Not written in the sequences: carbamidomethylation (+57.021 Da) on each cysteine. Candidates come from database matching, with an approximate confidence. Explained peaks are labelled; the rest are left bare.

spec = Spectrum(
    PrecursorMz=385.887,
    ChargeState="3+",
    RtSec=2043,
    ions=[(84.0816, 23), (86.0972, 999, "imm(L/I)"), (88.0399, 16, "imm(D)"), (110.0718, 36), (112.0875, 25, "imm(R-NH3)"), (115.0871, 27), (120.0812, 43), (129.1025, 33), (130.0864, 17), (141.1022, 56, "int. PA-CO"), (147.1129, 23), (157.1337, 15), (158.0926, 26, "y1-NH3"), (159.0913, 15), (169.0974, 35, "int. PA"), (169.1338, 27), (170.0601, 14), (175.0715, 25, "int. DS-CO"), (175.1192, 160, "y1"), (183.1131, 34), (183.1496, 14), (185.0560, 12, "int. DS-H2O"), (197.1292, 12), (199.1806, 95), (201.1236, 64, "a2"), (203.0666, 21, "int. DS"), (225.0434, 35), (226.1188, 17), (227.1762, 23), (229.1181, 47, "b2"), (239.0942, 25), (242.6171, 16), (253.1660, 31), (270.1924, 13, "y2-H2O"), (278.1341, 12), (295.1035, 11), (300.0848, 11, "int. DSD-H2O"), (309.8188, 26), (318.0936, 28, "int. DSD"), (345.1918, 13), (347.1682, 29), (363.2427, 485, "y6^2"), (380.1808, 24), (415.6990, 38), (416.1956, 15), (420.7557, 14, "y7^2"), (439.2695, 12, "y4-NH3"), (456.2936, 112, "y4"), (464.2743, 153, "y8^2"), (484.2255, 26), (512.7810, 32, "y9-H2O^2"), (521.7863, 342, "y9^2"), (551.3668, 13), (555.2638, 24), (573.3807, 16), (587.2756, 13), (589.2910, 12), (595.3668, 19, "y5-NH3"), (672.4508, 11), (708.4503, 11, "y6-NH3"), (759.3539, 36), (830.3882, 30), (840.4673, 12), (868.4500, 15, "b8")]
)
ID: IDSDLRPALR - firm
Modifications: none
Chemical formula: C49H86N16O16
Calculated mass: 1154.6408 Da
Explained intensity: 75%
Bonds covered: 7 of 9
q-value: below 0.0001
Source protein: Cobyrinic acid a,c-diamide synthase (Pden_1306, A1B1L7)
Location: 95-104
Protein's organism: Paracoccus denitrificans
Observed mass: 1154.639 Da
Residues whose order the peaks leave open: L5-R6, P7-A8

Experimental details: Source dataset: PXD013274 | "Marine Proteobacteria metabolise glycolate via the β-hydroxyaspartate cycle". The biological material was derived from Paracoccus denitrificans PD1222. Experimental condition: strain: PD1222; material: cells; time: mid-exponential phase; extract: SDS lysate, tryptic peptides (SP3). Digestion: trypsin. Spectrometer: Q Exactive.